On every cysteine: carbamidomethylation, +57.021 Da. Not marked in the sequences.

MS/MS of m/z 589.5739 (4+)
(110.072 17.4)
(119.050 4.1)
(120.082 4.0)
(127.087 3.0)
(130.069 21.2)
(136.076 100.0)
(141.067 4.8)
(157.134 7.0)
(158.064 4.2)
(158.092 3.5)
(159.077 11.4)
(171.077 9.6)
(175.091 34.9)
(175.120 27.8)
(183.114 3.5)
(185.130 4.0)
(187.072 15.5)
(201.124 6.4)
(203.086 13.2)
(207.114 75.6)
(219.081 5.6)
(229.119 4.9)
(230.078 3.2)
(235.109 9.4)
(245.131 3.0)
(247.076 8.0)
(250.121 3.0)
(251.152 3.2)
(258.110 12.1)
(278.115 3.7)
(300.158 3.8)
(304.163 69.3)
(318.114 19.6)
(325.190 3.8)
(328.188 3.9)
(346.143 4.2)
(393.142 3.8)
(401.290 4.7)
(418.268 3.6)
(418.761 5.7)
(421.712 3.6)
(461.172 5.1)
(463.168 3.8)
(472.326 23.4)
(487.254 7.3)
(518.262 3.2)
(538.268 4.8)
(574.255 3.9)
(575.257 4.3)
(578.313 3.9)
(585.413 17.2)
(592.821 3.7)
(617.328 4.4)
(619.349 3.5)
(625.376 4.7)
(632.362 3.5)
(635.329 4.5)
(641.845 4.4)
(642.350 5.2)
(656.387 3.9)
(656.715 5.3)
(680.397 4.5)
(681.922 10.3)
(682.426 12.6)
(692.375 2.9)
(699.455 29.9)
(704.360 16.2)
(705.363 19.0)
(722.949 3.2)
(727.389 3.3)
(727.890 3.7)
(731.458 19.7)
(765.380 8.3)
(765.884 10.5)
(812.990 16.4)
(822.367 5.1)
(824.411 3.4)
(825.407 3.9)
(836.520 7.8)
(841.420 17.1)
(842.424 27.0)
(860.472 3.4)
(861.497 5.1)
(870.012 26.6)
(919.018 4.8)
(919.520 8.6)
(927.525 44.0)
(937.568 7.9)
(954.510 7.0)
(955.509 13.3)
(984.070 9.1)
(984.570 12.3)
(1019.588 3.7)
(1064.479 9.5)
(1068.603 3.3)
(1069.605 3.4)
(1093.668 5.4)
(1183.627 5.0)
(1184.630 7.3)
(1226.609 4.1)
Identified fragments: 175.12 -> y1 +R; 401.29 -> y3 +LL; 472.33 -> y4 +A; 585.41 -> y5 +I; 699.46 -> y6 +N; 836.52 -> y7 +H; 418.76 -> y7²⁺; 937.57 -> y8 +T; 625.38 -> y11²⁺ +RGV; 681.92 -> y12²⁺ +I; 731.46 -> y13²⁺ +V; 812.99 -> y14²⁺ +Y; 870.01 -> y15²⁺ +N; 927.53 -> y16²⁺ +D; 984.07 -> y17²⁺ +L; 656.39 -> y17³⁺; 1019.59 -> y18²⁺ +A; 203.09 -> b2 +MA; 318.11 -> b3 +D; 158.09 -> y1-NH3; 682.43 -> y6-NH3; 722.95 -> y13-NH3²⁺; 861.50 -> y15-NH3²⁺; 919.02 -> y16-NH3²⁺; 175.09 -> a2; 157.13 -> int. AL-CO; 159.08 -> int. AD-CO; 183.11 -> int. VT-H2O; 185.13 -> int. AL; 187.07 -> int. AD; 201.12 -> int. VT; 229.12 -> int. LD; 230.08 -> int. DN; 250.12 -> int. NY-CO; 258.11 -> int. ADA; 278.12 -> int. NY; 300.16 -> int. DAL; 393.14 -> int. DNY; 110.07 -> immonium H; 136.08 -> immonium Y; 919.52 -> y16-NH3²⁺ iso1; 984.57 -> y17²⁺ iso1
Call: MADALDNYVIRGVTHNIALLR
Reliability: 99%
Other contenders: none in contention
Modifications: none
Formula: C103H171N31O30S
Calculated mass: 2354.2529 Da
Mass error: +5.8 ppm
Species: Homo sapiens
Measured neutral mass: 2354.266 Da
Order not shown by the fragments: M1-A2, R11-V13

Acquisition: Biological source: Homo sapiens. enzyme=trypsin. The spectra were recorded with HCD fragmentation.